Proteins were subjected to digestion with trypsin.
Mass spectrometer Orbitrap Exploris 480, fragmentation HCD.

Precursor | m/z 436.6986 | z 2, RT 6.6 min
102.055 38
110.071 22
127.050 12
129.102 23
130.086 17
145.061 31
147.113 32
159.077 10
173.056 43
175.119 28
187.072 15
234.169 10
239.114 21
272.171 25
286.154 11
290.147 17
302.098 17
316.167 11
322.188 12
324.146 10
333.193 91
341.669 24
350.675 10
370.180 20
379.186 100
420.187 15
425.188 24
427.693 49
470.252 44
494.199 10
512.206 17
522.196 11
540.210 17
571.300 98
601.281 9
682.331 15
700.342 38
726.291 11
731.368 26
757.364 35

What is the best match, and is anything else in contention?
DGETHWK, probability 0.99

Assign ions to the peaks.
147.113: y1
333.193: y2
470.252: y3
571.300: y4
286.154: y4^2
700.342: y5
350.675: y5^2
757.364: y6
379.186: y6^2
173.056: b2
302.098: b3
540.210: b5
726.291: b6
129.102: y1-18
130.086: y1-17
316.167: y2-17
682.331: y5-18
341.669: y5-18^2
370.180: y6-18^2
522.196: b5-18
145.061: a2
427.693: p-18^2
159.077: GE-28 internal
187.072: GE internal
239.114: TH internal
324.146: HW internal
102.055: Imm-E
110.071: Imm-H